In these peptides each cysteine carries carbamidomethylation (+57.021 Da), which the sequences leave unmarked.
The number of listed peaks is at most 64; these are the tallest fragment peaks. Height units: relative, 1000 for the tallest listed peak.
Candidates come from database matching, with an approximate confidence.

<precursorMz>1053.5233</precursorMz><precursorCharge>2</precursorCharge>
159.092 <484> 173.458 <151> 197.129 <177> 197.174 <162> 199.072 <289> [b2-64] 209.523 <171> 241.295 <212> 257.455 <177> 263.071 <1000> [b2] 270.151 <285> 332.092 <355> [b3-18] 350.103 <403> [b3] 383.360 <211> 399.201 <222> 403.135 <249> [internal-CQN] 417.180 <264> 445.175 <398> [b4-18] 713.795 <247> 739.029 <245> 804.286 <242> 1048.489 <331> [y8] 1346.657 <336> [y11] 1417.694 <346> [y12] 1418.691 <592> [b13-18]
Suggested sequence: M[Oxidation]DSLLIAGQINTYCQNIK[Label:13C(6)15N(2)]
Confidence in the match: probable, 90%
Molecular formula: C83[13C]6H148N22[15N]2O30S2
Mass error: -2.7 ppm
Matched intensity: 57%
Bonds covered: 5 of 17
Protein match: Eukaryotic translation initiation factor 3 subunit H (EIF3H, O15372)
Position in protein: 314-331
Measured neutral mass: 2105.032 Da
Order not fixed by the main ion series: M1-D2, G8-I10, N11-K18

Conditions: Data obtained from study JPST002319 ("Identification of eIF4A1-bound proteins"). The sample was taken from Homo sapiens. Sample conditions: strain: HEK293; material: cells; extract: streptavidin pulldown; silac mix: light naive cells vs heavy SBP-tagged eIF4A1-expressing cells. The peptides result from digestion with trypsin. The data come from Q Exactive.